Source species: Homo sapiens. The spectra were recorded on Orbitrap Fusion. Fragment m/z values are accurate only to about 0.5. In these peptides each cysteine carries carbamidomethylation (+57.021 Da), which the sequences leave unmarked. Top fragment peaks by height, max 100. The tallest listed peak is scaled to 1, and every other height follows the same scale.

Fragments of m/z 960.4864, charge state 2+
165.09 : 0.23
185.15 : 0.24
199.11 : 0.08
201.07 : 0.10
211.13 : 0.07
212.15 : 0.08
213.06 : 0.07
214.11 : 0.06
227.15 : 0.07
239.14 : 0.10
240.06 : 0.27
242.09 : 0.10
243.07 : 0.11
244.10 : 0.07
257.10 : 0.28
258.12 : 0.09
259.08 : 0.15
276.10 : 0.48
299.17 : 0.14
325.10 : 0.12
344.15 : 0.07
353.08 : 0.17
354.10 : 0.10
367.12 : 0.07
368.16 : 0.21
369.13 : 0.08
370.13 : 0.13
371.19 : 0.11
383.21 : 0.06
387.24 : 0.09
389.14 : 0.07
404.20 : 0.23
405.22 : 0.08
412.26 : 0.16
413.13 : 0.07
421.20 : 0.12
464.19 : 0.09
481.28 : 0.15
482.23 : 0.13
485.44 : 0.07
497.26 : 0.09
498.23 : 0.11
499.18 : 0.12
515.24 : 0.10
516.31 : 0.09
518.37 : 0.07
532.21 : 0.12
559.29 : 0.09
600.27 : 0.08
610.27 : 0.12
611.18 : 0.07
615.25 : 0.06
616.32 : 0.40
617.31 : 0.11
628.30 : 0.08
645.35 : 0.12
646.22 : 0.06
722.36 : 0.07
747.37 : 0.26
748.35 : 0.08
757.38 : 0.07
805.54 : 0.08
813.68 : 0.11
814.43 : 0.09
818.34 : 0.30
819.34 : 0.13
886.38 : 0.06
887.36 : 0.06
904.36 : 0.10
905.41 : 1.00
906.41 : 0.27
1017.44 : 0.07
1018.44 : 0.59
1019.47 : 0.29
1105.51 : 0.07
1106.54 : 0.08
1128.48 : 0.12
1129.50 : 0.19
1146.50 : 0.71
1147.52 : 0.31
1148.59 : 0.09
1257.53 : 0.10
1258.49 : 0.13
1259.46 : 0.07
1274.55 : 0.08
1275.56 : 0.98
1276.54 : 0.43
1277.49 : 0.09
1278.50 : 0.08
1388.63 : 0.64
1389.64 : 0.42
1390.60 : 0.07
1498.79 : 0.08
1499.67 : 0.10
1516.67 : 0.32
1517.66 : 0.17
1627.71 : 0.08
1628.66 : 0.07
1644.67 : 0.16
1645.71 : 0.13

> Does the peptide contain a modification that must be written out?
Yes, list a heavy SILAC label on R16.

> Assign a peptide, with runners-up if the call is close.
FQQQLEQLSAMGFLNR[Label:13C(6)15N(4)], probability 0.99

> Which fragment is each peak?
| m/z | ion |
|---|---|
| 185.15 | y1 |
| 259.08 | b2-17 |
| 276.10 | b2 |
| 299.17 | y2 |
| 387.24 | b3-17 |
| 404.20 | b3 |
| 405.22 | b3 iso1 |
| 412.26 | y3 |
| 515.24 | b4-17 |
| 532.21 | b4 |
| 559.29 | y4 |
| 616.32 | y5 |
| 628.30 | b5-17 |
| 645.35 | b5 |
| 646.22 | b5 iso1 |
| 747.37 | y6 |
| 748.35 | y6 iso1 |
| 757.38 | b6-17 |
| 818.34 | y7 |
| 819.34 | y7 iso1 |
| 887.36 | y8-18 |
| 905.41 | y8 |
| 906.41 | y8 iso1 |
| 1018.44 | y9 |
| 1019.47 | y9 iso1 |
| 1128.48 | y10-18 |
| 1129.50 | y10-17 |
| 1146.50 | y10 |
| 1147.52 | y10 iso1 |
| 1257.53 | y11-18 |
| 1258.49 | y11-17 |
| 1259.46 | y11-17 iso1 |
| 1275.56 | y11 |
| 1276.54 | y11 iso1 |
| 1388.63 | y12 |
| 1389.64 | y12 iso1 |
| 1499.67 | y13-17 |
| 1516.67 | y13 |
| 1517.66 | y13 iso1 |
| 1627.71 | y14-17 |
| 1628.66 | y14-17 iso1 |
| 1644.67 | y14 |
| 1645.71 | y14 iso1 |